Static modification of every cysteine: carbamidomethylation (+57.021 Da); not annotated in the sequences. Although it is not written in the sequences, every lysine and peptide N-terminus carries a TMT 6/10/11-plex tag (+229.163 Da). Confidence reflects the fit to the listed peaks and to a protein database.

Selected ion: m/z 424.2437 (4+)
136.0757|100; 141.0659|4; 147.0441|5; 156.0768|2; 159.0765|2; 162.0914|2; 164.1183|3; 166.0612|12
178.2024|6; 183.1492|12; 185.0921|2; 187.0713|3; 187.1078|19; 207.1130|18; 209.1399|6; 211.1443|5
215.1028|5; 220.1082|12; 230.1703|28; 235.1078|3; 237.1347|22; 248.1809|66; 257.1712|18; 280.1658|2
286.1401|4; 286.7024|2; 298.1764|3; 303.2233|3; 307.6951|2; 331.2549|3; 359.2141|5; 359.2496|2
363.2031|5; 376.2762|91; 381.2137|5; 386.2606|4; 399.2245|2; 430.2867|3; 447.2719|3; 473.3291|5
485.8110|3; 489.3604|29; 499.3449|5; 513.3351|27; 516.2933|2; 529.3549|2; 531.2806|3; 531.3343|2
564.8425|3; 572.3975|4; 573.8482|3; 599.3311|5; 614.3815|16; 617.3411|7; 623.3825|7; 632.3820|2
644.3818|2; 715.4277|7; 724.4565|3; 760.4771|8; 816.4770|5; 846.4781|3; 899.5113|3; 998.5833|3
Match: YADVVTTTTHK (confident)
Modified residues: only the fixed ones
Monoisotopic mass: 1692.9452 Da
Error: +0.3 ppm
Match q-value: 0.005
Protein match: Serine hydroxymethyltransferase, mitochondrial (Shmt2, Q9CZN7)
Organism: Mus musculus
Measured neutral mass: 1692.946 Da
Fragment assignments: Imm-Y = 136.0757, y1 = 376.2762, cleaved tag = 230.1703, y2 = 513.3351, int. DV-CO = 187.1078, y2++ = 257.1712, y3 = 614.3815, y4 = 715.4277, int. DV = 215.1028, y5 = 816.4770, int. ADV = 286.1401, y7-H2O = 998.5833, int. AD = 187.0713, y6-H2O = 899.5113, y3++ = 307.6951, int. AD-CO = 159.0765, y1-NH3 = 359.2496

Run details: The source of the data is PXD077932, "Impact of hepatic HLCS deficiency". Organism of origin: Mus musculus. Sample conditions: run type: fraction series; material: liver; genotype: Hlcs floxed; time: 24 h fasted; tmt mix: eGFP-injected control and iCre-injected Hlcs liver knockout; fraction: 5. Proteins were subjected to digestion with trypsin. MS/MS on Orbitrap Fusion Lumos, fragmentation by HCD.